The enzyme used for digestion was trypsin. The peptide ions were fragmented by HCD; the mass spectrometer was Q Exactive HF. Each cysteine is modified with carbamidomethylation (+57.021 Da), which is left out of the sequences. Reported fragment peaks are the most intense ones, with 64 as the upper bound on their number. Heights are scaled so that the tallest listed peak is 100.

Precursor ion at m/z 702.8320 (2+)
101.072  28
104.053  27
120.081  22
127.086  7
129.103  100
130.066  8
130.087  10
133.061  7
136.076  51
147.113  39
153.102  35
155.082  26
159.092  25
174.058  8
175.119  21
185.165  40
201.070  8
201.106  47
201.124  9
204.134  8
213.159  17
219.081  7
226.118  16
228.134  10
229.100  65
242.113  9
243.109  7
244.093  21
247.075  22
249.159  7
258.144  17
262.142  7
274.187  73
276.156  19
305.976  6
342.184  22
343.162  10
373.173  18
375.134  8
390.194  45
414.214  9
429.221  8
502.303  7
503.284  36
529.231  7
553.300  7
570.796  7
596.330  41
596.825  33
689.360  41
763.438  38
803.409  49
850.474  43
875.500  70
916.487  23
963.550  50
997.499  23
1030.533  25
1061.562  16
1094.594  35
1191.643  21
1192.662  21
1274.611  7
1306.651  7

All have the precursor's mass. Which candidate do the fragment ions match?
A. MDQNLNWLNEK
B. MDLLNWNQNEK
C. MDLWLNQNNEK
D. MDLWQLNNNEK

Selected: A, MDQNLNWLNEK. Tally of matched b and y ions: 9 for A, 4 for B, 4 for C and 4 for D.

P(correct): 99%
Peak annotations:
  101.072 imm. Q
  104.053 imm. M
  129.103 y1-H2O
  130.087 y1-NH3
  147.113 y1
  159.092 imm. W
  219.081 a2
  247.075 b2
  258.144 y2-H2O
  276.156 y2
  373.173 y3-NH3
  375.134 b3
  414.214 internal-LNW
  503.284 y4
  570.796 y9-H2O(2+)
  689.360 y5
  803.409 y6
  916.487 y7
  1030.533 y8
Apparently also in the isolation window: IVPMISPIYKDK/2 at m/z 702.40, with b2 213.159, y2 262.142, y4 553.300, y6 763.438, y7 850.474, y8 963.550, y9 1094.594, y10 1191.643